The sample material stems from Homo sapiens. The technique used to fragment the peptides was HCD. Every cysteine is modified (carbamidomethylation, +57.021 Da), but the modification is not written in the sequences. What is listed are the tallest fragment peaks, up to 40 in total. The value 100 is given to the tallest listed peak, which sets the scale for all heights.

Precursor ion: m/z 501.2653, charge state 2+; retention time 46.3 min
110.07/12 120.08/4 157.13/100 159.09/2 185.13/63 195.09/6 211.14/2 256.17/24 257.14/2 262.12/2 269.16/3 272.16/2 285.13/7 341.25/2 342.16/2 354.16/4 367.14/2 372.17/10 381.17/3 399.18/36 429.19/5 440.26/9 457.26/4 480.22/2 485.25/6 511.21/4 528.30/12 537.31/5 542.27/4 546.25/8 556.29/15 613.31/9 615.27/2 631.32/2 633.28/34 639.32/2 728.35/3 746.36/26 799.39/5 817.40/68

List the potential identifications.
{"ALALSFHGW": "near certain"}

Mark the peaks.
110.07 imm H; 120.08 imm F; 157.13 a2; 159.09 imm W; 185.13 b2; 195.09 internal HG; 256.17 b3; 257.14 internal FH-CO; 262.12 y2; 272.16 internal ALS; 285.13 internal FH; 342.16 internal FHG; 354.16 internal SFH-H2O; 372.17 internal SFH; 381.17 y3-H2O; 399.18 y3; 429.19 internal SFHG; 485.25 internal LSFH; 546.25 y4; 615.27 y5-H2O; 633.28 y5; 728.35 y6-H2O; 746.36 y6; 799.39 y7-H2O; 817.40 y7

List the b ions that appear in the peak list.
b2 and b3.

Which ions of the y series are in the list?
y2, y3, y4, y5, y6 and y7.

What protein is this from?
Torsin-3A (TOR3A, Q9H497), residues 160 to 168.